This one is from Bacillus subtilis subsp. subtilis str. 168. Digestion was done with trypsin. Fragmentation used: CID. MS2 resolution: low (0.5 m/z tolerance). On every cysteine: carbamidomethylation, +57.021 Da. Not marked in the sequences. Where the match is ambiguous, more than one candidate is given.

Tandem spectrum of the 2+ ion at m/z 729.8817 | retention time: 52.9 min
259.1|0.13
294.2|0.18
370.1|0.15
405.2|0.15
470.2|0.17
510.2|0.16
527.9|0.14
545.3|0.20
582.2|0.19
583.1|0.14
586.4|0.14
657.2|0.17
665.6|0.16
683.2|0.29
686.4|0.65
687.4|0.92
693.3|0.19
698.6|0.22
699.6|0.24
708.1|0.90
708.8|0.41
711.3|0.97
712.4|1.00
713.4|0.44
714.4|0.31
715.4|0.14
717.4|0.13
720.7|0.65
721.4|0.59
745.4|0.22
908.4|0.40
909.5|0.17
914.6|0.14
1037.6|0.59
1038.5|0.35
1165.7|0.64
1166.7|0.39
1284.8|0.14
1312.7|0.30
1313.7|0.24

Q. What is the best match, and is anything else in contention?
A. TSVTRSIYEQFK - very high

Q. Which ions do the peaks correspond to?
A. 294.2 y2 | 914.6 y7 | 586.4 y9 2+ | 545.3 b5 | 745.4 b7 | 908.4 b8 | 1037.6 b9 | 1165.7 b10 | 1312.7 b11 | 657.2 b11 2+ | 717.4 a7 | 1284.8 a11 | 405.2 y3-NH3 or y6-H2O 2+ | 720.7 precursor-H2O 2+ | 909.5 b8 iso1 | 1038.5 b9 iso1 | 1166.7 b10 iso1 | 1313.7 b11 iso1

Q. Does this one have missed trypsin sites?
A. The enzyme failed to cut after R5, giving a count of 1.